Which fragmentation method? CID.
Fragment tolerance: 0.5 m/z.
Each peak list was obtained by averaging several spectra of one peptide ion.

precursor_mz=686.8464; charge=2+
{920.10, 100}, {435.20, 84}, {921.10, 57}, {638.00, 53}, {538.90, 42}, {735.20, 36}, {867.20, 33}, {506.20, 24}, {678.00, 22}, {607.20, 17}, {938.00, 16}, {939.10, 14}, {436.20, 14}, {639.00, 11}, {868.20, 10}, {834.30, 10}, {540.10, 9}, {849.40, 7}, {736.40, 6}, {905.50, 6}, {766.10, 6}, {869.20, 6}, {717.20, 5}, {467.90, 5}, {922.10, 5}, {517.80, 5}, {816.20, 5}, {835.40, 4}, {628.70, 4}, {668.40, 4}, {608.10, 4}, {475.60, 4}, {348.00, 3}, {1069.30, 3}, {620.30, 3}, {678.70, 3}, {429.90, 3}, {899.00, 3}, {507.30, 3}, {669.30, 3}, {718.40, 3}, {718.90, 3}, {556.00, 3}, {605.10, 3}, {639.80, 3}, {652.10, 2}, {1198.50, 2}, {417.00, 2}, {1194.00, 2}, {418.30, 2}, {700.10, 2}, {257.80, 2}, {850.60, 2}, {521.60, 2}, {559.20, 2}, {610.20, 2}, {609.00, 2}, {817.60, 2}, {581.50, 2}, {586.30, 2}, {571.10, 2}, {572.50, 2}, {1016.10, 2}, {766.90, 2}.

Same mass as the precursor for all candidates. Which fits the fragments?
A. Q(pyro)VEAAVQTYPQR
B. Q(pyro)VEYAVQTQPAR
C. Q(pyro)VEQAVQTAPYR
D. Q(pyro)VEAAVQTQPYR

Chosen: C (Q(pyro)VEQAVQTAPYR). For the b and y ions, the match counts are 2 for A, 5 for B, 14 for C and 4 for D.

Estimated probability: 99%
Fragment ions: y3+ = 435.20, b6+ = 638.00, b5+ = 538.90, y6+ = 735.20, b8+ = 867.20, y4+ = 506.20, p-H2O++ = 678.00, y5+ = 607.20, b9+ = 938.00, y3+ isotope = 436.20, b6+ isotope = 639.00, b8+ isotope = 868.20, y7+ = 834.30, b5+ isotope = 540.10, b7+ = 766.10, y6-H2O+ = 717.20, b4+ = 467.90, y7-H2O+ = 816.20, y7+ isotope = 835.40, y5+ isotope = 608.10, y4+ isotope = 507.30, b11+ = 1198.50, y3-H2O+ = 417.00, b7+ isotope = 766.90